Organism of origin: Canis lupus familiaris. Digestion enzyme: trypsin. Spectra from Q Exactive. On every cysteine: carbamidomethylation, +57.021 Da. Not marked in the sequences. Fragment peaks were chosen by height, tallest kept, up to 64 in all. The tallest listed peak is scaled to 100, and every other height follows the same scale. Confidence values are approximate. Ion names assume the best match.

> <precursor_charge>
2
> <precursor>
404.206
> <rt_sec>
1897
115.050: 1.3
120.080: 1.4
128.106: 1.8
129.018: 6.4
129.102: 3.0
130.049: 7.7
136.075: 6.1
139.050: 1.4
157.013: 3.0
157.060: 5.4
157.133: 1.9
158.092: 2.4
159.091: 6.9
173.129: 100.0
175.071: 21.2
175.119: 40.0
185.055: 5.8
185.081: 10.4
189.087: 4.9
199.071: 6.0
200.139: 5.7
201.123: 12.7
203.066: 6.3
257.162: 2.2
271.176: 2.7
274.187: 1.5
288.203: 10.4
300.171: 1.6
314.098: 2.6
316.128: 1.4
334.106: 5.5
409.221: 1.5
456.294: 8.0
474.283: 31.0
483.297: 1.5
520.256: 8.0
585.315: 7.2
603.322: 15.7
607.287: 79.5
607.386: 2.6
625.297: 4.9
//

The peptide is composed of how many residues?
A total of 7 residues.

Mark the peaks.
y(1) +R 175.119, y(2) +V 274.187, y(4) +DM 520.256, y(5) +S 607.287, b(2) +SL 201.123, y(1)-NH3 158.092, y(2)-NH3 257.162, a(2) 173.129, internal SD-CO 175.071, internal SD-H2O 185.055, internal SD 203.066, internal SDM 334.106

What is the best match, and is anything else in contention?
  SLSDMVR - very likely, 90%

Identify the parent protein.
Annexin A13 (ANXA13, Q29471), residues 294 to 300; the same sequence is also encoded elsewhere (other genes: 3).